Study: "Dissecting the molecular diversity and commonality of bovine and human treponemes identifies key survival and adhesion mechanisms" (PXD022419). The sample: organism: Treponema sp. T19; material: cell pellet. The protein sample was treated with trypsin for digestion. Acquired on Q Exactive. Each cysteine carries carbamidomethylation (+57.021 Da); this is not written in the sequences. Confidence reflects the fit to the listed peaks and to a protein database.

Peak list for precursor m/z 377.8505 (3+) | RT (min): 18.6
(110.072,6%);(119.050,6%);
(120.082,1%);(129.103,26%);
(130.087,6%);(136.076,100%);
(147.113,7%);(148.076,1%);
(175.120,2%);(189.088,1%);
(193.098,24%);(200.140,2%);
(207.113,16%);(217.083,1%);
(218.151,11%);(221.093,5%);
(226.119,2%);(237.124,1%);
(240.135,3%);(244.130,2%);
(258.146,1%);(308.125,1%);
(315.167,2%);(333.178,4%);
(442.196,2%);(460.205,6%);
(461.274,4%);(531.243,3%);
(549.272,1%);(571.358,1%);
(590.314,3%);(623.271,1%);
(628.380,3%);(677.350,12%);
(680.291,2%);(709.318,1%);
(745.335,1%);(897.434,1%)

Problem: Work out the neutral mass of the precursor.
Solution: It comes to 1130.530 Da, via (m/z − 1.00728) × 3.

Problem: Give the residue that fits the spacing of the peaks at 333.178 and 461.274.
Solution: Gap of 128.096 observed, consistent with residue mass 128.095 for lysine (K).

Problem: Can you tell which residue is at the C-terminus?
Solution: Lysine (K)

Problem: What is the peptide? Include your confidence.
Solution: AYGYSEKDAK
Reliability: firm, 99%

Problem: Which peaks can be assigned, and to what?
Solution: 129.103 y1-H2O, 130.087 y1-NH3, 136.076 Imm-Y, 147.113 y1, 189.088 int. SE-CO, 193.098 int. YG-CO, 200.140 y2-H2O, 207.113 a2, 217.083 int. SE, 218.151 y2, 221.093 int. YG, 240.135 int. EK-H2O, 244.130 int. KD, 258.146 int. EK, 308.125 int. GYS, 315.167 y3-H2O, 333.178 y3, 460.205 int. SEKD, 461.274 y4, 590.314 y5, 677.350 y6, 897.434 y8

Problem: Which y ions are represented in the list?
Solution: y1, y2, y3, y4, y5, y6 and y8.

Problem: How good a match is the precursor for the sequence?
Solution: Calc. m/z 377.8487, error +4.6 ppm.

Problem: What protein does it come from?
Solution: P83100 family protein (HMPREF9195_00864, A0AA87NV34, Treponema medium), residues 120 to 129.